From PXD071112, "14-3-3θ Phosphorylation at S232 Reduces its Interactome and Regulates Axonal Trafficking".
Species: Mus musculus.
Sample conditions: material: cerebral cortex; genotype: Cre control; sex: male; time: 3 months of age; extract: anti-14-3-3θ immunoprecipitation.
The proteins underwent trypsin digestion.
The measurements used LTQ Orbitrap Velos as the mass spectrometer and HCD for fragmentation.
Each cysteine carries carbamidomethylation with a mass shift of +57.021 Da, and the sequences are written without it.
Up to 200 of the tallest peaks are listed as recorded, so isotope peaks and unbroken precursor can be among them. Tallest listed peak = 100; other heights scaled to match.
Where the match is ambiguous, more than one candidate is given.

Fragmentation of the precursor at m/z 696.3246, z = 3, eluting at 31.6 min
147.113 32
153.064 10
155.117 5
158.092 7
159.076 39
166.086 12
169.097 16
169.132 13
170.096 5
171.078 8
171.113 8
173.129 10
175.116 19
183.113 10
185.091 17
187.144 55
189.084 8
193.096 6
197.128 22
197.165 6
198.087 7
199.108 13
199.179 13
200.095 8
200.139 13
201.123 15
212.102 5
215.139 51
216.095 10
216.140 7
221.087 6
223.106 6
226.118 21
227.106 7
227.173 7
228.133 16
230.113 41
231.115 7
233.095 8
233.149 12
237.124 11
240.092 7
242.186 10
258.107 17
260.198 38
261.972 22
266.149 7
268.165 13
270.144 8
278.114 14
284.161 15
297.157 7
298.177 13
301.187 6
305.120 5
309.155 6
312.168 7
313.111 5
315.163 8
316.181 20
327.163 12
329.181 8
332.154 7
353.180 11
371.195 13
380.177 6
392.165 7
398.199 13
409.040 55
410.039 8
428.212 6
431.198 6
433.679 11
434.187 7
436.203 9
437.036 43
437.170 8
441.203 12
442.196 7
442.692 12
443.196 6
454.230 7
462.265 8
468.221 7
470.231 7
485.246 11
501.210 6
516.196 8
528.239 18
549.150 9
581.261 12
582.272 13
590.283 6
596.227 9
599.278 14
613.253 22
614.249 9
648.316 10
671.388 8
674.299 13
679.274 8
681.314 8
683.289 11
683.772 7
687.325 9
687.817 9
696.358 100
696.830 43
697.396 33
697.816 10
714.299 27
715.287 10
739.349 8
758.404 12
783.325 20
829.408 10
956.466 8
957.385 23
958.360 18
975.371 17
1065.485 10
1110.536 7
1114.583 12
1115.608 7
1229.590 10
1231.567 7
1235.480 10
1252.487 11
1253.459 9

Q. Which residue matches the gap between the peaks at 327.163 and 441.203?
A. Subtraction gives 114.040, which matches the residue mass of asparagine (N) (114.043).

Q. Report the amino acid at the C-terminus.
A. Threonine [T].

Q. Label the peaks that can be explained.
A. y2 +LT at 233.15, b2 +TP at 199.11, b3 +Q at 327.16, b4 +N at 441.20, b5 +S at 528.24, b6 +A at 599.28, b7 +D at 714.30, b9 +CT at 975.37, b11 +YN at 1252.49, y2-H2O at 215.14, y3-H2O at 316.18, b3-H2O at 309.16, b6-H2O at 581.26, b9-H2O at 957.39, b9-NH3 at 958.36, b11-NH3 at 1235.48, a2 at 171.11, y2-H2O 13C at 216.14

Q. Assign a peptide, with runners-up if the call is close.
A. TPQNSADCTYNLSSTLTLT
Probability: 0.99
Alternative assignments: nothing close

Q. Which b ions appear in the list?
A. b2, b3, b4, b5, b6, b7, b9 and b11.